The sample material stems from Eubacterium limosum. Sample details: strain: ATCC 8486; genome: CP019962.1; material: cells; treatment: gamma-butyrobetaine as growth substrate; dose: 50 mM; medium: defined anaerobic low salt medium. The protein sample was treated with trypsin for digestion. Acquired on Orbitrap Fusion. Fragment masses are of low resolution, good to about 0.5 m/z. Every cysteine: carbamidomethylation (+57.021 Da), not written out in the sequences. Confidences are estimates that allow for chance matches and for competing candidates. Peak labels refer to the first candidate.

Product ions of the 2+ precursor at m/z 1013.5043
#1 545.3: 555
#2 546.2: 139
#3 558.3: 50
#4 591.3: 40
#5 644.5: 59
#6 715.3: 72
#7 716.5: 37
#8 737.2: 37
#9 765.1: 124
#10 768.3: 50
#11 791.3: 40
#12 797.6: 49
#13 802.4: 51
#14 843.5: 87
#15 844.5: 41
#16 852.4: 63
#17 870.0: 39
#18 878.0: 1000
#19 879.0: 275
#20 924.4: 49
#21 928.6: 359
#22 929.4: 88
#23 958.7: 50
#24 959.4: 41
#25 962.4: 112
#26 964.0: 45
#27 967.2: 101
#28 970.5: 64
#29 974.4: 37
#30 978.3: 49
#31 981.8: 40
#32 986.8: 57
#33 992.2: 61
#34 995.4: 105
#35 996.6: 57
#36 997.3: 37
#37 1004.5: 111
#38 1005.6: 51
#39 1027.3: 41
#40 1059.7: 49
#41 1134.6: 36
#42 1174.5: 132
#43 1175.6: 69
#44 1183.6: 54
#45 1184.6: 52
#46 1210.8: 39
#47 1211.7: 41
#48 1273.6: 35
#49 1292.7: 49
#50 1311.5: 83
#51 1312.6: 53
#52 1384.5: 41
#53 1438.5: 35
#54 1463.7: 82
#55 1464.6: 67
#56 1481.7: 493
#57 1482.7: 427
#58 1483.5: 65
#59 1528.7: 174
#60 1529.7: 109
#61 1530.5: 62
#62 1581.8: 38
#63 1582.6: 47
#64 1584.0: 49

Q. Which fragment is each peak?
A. y5 at 545.3 | y7 +AV at 715.3 | y9 +GA at 843.5 | y12 +DTD at 1174.5 | y13 +V at 1273.6 | y16 +PSA at 1528.7 | y16++ at 765.1 | y18++ +PE at 878.0 | y19++ +T at 928.6 | b9 at 852.4 | b12 +DTD at 1183.6 | b14 +GA at 1311.5 | b16 +AV at 1481.7 | y8-H2O at 768.3 | b16-H2O at 1463.7 | precursor-H2O++ at 1004.5 | y5 iso1 at 546.2 | y7 iso1 at 716.5 | y9 iso1 at 844.5 | y12 iso1 at 1175.6 | b14 iso1 at 1312.6 | b16-H2O iso1 at 1464.6 | b16 iso1 at 1482.7 | y16 iso1 at 1529.7

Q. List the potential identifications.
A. AVTPEPSAVDTDGAAVPAETK
Confidence: 0.99
Runners-up: none in contention

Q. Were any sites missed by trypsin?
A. Count: 0.

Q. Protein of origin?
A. Peptidase S8/S53 domain-containing protein (B2M23_05000, A0AAC9QSJ7), residues 134 to 154.

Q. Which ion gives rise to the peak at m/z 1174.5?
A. Ion y12 is the peak at m/z 1174.5: the last 12 residues (DTDGAAVPAETK), charge 1+.

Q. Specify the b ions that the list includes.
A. b9, b12, b14 and b16.